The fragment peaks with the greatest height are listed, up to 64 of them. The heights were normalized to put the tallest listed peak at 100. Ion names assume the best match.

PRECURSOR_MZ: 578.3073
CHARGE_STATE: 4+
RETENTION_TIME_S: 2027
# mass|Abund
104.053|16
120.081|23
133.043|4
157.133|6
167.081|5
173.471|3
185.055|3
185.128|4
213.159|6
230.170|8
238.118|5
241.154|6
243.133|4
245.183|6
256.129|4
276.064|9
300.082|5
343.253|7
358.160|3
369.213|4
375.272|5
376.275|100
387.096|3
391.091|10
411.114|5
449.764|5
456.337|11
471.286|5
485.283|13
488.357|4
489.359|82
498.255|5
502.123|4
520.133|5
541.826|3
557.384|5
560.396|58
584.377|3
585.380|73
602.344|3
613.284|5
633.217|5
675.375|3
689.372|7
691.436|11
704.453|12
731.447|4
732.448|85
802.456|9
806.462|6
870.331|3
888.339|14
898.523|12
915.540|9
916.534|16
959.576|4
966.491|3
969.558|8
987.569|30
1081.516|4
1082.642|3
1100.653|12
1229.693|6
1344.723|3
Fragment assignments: 376.275 y1; 732.448 b4; 489.359 y2; 585.380 b3; 560.396 y3; 987.569 b7; 120.081 F immonium; 916.534 b6; 104.053 M immonium; 1100.653 b8; 704.453 a4; 898.523 b6-18; 691.436 y4; 456.337 b2; 391.091 int(DC[Carbamidomethyl]D); 276.064 int(DC[Carbamidomethyl]); 230.170 cleaved tag; 969.558 b7-18; 343.253 b1; 806.462 y5; 1229.693 b9; 157.133 int(AL-28); 245.183 y2^2+; 557.384 a3; 238.118 int(PSA-18); 498.255 int(PSALE); 613.284 int(PSALED); 520.133 int(EDC[Carbamidomethyl]D); 256.129 int(PSA); 243.133 int(LE); 369.213 int(PSAL); 959.576 a7; 133.043 C(cam) immonium; 1081.516 y7; 185.128 int(AL); 1082.642 b8-18; 1344.723 b10; 358.160 int(LED); 966.491 y6
Likeliest peptide: [TMT6plex]-LLEFPSALEDC[Carbamidomethyl]DMAIK[TMT6plex], 99%
Modifications: a TMT 6/10/11-plex tag on the N-terminus, carbamidomethylation on C11 and a TMT 6/10/11-plex tag on K16
Elemental formula: C97[13C]8H170N20[15N]2O31S2
Theoretical neutral mass: 2309.2053 Da
Protein match: Putative heat shock protein (CTHT_0055270, G0SBY8)
Species: Chaetomium thermophilum
Observed mass: 2309.200 Da
Order not shown by the fragments: P5-S6

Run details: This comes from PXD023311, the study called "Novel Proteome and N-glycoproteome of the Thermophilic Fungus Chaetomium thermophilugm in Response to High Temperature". Sample organism: Thermochaetoides thermophila. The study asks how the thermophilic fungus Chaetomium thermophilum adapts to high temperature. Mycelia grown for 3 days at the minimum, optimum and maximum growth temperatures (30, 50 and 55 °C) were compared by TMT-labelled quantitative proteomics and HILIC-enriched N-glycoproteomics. Conditions of this sample: strain: CGMCC 3.17990; material: mycelium; medium: CCM medium; time: 3 days growth; temperature: 30, 50 and 55 °C mixed in one TMT set; fraction: 17. The digesting enzyme was trypsin. The peptide ions were fragmented by HCD; the mass spectrometer was Q Exactive Plus.